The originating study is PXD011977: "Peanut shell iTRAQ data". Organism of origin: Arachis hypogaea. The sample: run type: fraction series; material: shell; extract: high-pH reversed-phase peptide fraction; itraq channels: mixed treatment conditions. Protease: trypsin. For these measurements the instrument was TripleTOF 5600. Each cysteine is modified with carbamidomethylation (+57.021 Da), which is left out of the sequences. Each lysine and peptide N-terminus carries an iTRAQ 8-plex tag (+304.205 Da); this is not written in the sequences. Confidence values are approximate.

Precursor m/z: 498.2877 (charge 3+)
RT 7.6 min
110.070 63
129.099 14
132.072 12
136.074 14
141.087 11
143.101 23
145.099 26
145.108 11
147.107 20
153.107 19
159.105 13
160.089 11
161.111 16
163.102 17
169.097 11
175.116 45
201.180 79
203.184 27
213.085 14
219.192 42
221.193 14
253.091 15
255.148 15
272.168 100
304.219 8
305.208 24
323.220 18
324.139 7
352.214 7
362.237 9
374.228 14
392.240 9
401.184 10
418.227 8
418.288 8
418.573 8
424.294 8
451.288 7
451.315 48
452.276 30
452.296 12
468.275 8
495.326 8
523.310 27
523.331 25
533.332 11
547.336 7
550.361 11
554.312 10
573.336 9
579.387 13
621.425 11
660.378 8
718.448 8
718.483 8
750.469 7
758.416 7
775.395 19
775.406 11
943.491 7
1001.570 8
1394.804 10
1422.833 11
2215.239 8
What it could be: {"FAHDPAVK": "90%"}
Modifications: only the fixed ones
Chemical formula: C55[13C]14H109N17[15N]2O17
Matched intensity: 20%
Cleavages seen: 7 of 7
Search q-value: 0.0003
Species: Arachis hypogaea
Neutral mass: 1491.841 Da
Order not shown by the fragments: none
What each peak is: 110.070: imm H, 451.315: y1, 452.276: b1, 523.310: b2, 621.425: y3, 775.406: b4, 718.483: y4, 424.294: a1, 660.378: b3, 495.326: a2, 943.491: b6